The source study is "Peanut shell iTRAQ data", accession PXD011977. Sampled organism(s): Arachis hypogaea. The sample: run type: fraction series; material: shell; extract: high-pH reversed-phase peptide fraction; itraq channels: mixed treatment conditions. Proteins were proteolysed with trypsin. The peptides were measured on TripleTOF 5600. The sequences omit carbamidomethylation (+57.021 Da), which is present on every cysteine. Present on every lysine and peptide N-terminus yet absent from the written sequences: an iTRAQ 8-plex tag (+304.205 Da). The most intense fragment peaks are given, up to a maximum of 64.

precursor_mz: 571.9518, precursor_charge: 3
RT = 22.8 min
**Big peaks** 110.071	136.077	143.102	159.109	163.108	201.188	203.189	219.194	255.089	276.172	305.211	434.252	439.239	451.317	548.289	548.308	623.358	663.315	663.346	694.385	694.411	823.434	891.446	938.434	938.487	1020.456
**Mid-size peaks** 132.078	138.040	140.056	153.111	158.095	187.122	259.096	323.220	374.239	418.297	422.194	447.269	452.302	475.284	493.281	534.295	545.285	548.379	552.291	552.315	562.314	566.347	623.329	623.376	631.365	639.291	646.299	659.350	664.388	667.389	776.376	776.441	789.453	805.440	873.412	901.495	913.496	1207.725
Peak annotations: 663.315 = b_3, 434.252 = b_1, 305.211 = tag ion, 136.077 = Imm-Y, 891.446 = b_5, 623.358 = y_5, 823.434 = y_7, 548.289 = b_2, 694.385 = y_6, 158.095 = y_1-NH3, 552.315 = y_4, 646.299 = b_3-NH3, 534.295 = y_4-H2O, 873.412 = b_5-H2O
Candidates, best first:
* ENDLDEAALYTR | 0.99
Modified residues: only the fixed ones
Chemical formula: C66[13C]7H116N19[15N]O27
Matched intensity: 32%
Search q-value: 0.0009
Residues whose order the peaks leave open: L4-D5, L9-R12